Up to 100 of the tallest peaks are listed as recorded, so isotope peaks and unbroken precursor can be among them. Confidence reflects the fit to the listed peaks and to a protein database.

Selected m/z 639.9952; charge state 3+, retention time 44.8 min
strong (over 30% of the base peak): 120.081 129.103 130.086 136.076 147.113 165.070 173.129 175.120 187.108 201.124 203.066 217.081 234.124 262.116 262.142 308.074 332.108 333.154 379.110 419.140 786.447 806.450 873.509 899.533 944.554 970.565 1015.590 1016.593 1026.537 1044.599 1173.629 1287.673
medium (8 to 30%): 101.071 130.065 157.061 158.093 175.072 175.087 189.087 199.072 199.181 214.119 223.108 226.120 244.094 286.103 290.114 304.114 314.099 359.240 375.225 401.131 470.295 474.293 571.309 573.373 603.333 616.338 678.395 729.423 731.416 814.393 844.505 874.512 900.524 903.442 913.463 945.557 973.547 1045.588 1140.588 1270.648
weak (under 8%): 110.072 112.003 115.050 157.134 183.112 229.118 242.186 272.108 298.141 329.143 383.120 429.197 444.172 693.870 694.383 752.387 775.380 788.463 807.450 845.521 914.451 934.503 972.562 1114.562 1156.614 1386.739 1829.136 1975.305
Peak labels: 147.113 is y1, 262.142 is y2, 375.225 is y3, 474.293 is y4, 603.333 is y5, 731.416 is y6, 844.505 is y7, 973.547 is y8, 1044.599 is y9, 1173.629 is y10, 1287.673 is y11, 1386.739 is y12, 693.870 is y12 2+, 201.124 is b2, 129.103 is y1-H2O, 130.086 is y1-NH3, 1156.614 is y10-NH3, 1270.648 is y11-NH3, 183.112 is b2-H2O, 298.141 is b3-H2O, 173.129 is a2, 286.103 is internal SDT-H2O, 304.114 is internal SDT, 314.099 is internal DTD-H2O, 329.143 is internal DVN, 332.108 is internal DTD, 419.140 is internal SDTD, 444.172 is internal NEAE, 470.295 is internal LKEV
Sequences that fit:
1. ISDTDVNEAELKEVIDK: 99%
Formula: C81H136N20O33; Calculated mass: 1916.9579 Da; Precursor mass error: +3.1 ppm; Share of listed intensity explained: 34%; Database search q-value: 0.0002; Source protein: Pyruvate, phosphate dikinase (ppdK, S6A7V9); Location: 182-198; Measured neutral mass: 1916.964 Da; Order taken from the database: I1-S2, D3-D5

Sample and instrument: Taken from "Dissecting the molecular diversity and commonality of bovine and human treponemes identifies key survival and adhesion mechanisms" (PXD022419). Recorded for this sample: organism: Treponema pedis; material: cell pellet. The protein sample was treated with trypsin for digestion. The instrument was Q Exactive.